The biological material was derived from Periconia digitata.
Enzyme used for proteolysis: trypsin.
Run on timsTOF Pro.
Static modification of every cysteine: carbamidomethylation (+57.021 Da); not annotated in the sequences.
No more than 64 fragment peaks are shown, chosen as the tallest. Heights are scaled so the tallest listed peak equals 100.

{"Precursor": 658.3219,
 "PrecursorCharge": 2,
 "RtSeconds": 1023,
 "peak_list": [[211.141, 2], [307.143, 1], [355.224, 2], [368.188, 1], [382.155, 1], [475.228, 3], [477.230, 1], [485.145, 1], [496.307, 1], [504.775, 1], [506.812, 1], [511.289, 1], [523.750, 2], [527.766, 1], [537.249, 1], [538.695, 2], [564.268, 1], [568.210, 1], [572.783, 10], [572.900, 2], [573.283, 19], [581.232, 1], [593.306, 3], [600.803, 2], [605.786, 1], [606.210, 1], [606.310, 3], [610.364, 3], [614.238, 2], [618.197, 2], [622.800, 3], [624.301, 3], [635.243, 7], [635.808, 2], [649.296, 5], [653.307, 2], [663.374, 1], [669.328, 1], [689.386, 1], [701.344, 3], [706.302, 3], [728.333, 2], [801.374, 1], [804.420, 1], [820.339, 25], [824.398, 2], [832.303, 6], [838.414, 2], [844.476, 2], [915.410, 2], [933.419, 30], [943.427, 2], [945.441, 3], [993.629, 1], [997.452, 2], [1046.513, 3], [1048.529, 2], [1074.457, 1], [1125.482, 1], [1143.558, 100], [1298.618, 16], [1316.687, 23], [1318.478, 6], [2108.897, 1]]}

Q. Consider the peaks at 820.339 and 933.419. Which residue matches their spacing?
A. Measured gap 113.080 versus residue mass 113.084: a match to leucine or isoleucine (L/I).

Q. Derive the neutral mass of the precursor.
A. In daltons, 1314.629, from (m/z − 1.00728) × 2.

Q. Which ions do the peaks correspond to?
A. [(307.143, "y2"), (475.228, "y4"), (706.302, "y6"), (820.339, "y7"), (933.419, "y8"), (1046.513, "y9"), (523.750, "y9²⁺"), (1143.558, "y10"), (622.800, "y11²⁺"), (496.307, "b5"), (610.364, "b6"), (663.374, "b7-H2O"), (824.398, "b8-NH3"), (211.141, "internal PI")]

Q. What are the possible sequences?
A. {"ATPIINACPACK": "almost certain"}

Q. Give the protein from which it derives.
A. SSD domain-containing protein (PDIGIT_LOCUS5064, A0A9W4XNZ5), residues 113 to 124.

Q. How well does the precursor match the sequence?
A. We calculate m/z 658.3285, so the error is -10.0 ppm.

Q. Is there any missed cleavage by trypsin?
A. There are none.

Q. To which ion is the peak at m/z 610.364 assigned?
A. It is b6 at m/z 610.364: the first 6 residues (ATPIIN), charge 1+.